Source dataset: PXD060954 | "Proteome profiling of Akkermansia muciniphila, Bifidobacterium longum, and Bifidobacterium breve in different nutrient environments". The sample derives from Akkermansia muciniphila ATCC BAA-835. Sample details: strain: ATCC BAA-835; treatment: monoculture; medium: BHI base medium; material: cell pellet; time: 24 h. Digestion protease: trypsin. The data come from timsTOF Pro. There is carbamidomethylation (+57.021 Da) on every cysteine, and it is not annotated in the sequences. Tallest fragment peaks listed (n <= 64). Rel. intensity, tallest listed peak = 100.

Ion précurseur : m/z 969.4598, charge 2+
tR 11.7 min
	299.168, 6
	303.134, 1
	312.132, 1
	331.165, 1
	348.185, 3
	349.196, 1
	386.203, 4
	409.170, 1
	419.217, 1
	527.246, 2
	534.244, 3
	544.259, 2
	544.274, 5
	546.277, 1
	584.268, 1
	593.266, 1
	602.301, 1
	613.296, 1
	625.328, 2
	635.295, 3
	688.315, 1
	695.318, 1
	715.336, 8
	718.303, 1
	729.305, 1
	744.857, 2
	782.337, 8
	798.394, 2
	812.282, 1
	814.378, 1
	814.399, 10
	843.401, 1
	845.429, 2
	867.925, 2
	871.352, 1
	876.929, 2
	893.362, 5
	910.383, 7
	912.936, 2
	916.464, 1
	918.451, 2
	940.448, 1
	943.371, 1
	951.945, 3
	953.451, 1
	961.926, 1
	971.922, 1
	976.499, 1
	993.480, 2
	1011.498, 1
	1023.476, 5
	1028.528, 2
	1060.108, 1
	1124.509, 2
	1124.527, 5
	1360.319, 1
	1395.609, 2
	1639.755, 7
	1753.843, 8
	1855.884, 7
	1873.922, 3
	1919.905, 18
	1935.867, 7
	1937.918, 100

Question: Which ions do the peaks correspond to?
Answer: [(348.185, "y3"), (419.217, "y4"), (534.244, "y5"), (635.295, "y6"), (782.337, "y7"), (910.383, "y8"), (1023.476, "y9"), (1124.527, "y10"), (1639.755, "y16"), (876.929, "y17²⁺"), (299.168, "b3"), (386.203, "b4"), (544.274, "b6"), (715.336, "b8"), (814.399, "b9"), (1028.528, "b11"), (331.165, "y3-NH3"), (893.362, "y8-NH3"), (867.925, "y17-H2O²⁺"), (527.246, "b6-NH3"), (584.268, "b7-NH3"), (1011.498, "b11-NH3"), (1937.918, "precursor")]

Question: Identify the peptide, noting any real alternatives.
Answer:
#1 NAISGTGNVTIQM(ox)TDASNK	99%

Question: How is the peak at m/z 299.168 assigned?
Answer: The peak at m/z 299.168 belongs to b3, i.e. the first 3 residues (NAI), charge 1+.

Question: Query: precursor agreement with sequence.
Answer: Expected m/z 969.4653; deviation -5.7 ppm.

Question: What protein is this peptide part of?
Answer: Outer membrane autotransporter barrel domain protein (Amuc_0687, B2UPY9), residues 67 to 85.

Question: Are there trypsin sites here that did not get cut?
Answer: There are none.